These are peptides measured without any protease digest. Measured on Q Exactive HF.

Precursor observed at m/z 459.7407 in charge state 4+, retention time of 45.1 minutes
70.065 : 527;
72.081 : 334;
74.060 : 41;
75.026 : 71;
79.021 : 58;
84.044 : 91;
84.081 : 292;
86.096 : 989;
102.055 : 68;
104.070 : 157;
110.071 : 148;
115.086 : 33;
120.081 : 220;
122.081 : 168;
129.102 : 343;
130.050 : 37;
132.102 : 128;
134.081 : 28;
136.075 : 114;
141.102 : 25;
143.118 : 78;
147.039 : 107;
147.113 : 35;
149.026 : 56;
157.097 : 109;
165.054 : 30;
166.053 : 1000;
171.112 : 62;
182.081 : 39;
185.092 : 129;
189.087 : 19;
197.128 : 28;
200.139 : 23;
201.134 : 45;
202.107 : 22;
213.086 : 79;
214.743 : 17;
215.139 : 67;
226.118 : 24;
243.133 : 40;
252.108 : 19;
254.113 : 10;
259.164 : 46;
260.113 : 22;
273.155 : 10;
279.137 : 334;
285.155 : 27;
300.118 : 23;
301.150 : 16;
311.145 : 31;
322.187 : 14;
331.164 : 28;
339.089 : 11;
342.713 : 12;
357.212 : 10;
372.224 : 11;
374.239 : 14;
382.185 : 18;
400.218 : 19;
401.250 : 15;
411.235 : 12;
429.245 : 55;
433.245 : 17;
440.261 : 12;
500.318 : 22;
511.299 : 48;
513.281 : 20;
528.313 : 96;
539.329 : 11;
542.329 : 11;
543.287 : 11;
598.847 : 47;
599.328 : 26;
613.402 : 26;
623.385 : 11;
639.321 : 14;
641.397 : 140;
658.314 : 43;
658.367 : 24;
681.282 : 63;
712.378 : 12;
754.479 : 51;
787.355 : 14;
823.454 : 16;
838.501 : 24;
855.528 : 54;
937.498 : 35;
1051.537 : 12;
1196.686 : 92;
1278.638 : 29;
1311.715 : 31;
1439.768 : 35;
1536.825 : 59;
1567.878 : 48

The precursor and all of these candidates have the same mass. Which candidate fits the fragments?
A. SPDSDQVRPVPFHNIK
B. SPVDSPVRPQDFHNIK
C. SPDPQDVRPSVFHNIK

SPDPQDVRPSVFHNIK, choice C.

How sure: 99%
Matched peaks:
- 86.096: L/I immonium
- 70.065: P immonium
- 129.102: y1-H2O
- 72.081: V immonium
- 84.081: K-NH3 immonium
- 120.081: F immonium
- 110.071: H immonium
- 185.092: b2
- 157.097: a2
- 1196.686: y10
- 84.044: Q-NH3 immonium
- 1536.825: y13
- 511.299: y4
- 598.847: y10 2+
- 74.060: y1 2+
- 147.113: y1
- 1439.768: y12
- 1311.715: y11
- 658.367: y5
- 300.118: b3
- 374.239: y3
- 440.261: VRPS internal
- 357.212: y3-NH3